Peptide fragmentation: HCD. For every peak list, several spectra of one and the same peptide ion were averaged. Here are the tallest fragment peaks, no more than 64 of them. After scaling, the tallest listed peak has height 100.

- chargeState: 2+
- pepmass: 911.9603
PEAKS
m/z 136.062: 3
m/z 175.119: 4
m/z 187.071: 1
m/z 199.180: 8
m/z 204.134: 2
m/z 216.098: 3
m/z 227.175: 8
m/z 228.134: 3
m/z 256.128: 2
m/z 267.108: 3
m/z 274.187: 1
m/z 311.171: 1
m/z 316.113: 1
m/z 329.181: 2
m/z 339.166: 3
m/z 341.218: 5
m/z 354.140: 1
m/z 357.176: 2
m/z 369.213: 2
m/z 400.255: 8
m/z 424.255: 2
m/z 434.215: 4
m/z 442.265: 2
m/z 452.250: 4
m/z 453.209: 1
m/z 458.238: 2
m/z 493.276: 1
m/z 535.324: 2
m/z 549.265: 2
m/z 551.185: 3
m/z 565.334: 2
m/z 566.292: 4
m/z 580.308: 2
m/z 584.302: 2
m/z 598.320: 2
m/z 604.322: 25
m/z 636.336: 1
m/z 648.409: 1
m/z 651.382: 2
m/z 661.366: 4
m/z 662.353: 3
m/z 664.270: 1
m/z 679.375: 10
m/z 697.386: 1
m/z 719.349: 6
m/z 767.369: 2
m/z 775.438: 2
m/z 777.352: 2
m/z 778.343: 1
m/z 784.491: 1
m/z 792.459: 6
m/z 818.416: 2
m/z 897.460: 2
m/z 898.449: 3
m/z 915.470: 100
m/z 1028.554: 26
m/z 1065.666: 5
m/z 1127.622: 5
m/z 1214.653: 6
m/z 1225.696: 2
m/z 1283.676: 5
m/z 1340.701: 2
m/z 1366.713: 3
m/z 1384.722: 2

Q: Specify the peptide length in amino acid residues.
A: Residues: 16.

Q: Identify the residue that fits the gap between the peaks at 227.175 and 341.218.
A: The separation is 114.043, consistent with asparagine (N) at residue mass 114.043.

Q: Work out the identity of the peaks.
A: 175.12: y1, 199.18: a2, 216.10: int. NT, 227.18: b2, 228.13: int. LN, 274.19: y2, 311.17: int. LNT-H2O, 329.18: int. LNT, 341.22: b3, 424.26: b4-H2O, 434.22: y3, 442.27: b4, 458.24: y8++, 598.32: b6-H3PO4, 604.32: y5, 697.39: b7-H3PO4, 719.35: y6, 777.35: b7-H2O, 778.34: b7-NH3, 818.42: y7, 897.46: y8-H2O, 898.45: y8-NH3, 915.47: y8, 1028.55: y9, 1127.62: y10, 1214.65: y11, 1283.68: y12-H3PO4, 1384.72: y13-H3PO4

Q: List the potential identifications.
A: ILNTS(ph)SVIPVDGLC(cam)VR
Match confidence: high

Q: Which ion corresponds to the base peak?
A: m/z 915.470: y8, the last 8 residues (PVDGLCVR), charge 1+.

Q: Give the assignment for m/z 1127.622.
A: That's y10 at m/z 1127.622, in other words the last 10 residues (VIPVDGLCVR), charge 1+.

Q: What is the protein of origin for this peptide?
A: Aspartate-semialdehyde dehydrogenase (asd, P0A9Q9), residues 252 to 267.